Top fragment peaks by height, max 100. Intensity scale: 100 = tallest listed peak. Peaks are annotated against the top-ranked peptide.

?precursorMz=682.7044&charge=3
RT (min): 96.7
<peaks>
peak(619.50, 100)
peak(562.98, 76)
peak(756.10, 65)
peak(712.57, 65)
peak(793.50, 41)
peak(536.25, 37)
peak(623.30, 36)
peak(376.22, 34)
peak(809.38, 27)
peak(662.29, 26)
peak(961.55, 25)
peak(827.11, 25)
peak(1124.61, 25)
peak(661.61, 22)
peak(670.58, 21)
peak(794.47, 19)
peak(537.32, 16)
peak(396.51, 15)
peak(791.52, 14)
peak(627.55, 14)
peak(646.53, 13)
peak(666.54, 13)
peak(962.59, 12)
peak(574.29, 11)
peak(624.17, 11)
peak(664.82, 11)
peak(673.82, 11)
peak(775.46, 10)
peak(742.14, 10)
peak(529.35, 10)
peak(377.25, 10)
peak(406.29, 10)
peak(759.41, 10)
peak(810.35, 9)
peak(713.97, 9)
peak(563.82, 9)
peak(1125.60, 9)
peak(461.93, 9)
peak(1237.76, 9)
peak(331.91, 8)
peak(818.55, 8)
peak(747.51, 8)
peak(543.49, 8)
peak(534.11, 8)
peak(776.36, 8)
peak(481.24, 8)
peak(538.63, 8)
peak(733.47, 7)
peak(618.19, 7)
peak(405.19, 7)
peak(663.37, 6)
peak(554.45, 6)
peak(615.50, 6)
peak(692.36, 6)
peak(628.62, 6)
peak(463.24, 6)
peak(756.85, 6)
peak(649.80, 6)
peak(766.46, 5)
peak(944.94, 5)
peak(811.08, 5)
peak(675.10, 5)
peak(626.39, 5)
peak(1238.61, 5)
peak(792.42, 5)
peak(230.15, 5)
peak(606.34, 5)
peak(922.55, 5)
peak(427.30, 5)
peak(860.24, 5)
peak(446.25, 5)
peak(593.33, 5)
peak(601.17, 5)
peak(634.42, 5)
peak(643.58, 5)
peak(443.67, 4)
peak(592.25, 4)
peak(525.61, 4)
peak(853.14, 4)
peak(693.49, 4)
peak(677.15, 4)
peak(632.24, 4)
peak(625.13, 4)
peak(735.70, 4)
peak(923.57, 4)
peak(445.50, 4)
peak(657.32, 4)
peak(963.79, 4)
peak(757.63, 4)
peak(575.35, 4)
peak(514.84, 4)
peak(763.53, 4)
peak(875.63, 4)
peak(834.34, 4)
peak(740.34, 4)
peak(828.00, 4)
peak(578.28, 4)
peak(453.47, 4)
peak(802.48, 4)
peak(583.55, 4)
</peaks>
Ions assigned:
- 376.22: y1
- 536.25: y2
- 623.30: y3
- 809.38: y5
- 405.19: y5^2
- 922.55: y6
- 461.93: y6^2
- 627.55: y9^2
- 759.41: y11^2
- 529.35: b3
- 692.36: b4
- 793.50: b5
- 961.55: b7
- 481.24: b7^2
- 1124.61: b8
- 562.98: b8^2
- 1237.76: b9
- 619.50: b9^2
- 712.57: b11^2
- 756.10: b12^2
- 662.29: y4-H2O
- 775.46: b5-H2O
- 827.11: b13-H2O^2
- 377.25: y1 iso1
- 537.32: y2 iso1
- 624.17: y3 iso1
- 794.47: b5 iso1
- 810.35: y5 iso1
- 962.59: b7 iso1
- 1125.60: b8 iso1
- 1238.61: b9 iso1
Assignment: [TMT6plex]-LVSYTPAYLEGSC[Carbamidomethyl]K[TMT6plex]
Certainty: very high
Other candidates: none close
Theoretical neutral mass: 2045.0909 Da
Mass error: +0.2 ppm
Intensity explained: 63%
Backbone bonds with an ion: 9 of 13
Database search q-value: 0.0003
Species: Homo sapiens
Neutral mass: 2045.091 Da

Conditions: The origin of the sample is Homo sapiens. The sample: fraction: 18. Protease: trypsin. Mass spectrometer Orbitrap Fusion Lumos, fragmentation CID. The fragment scans are low resolution (about ±0.5 m/z).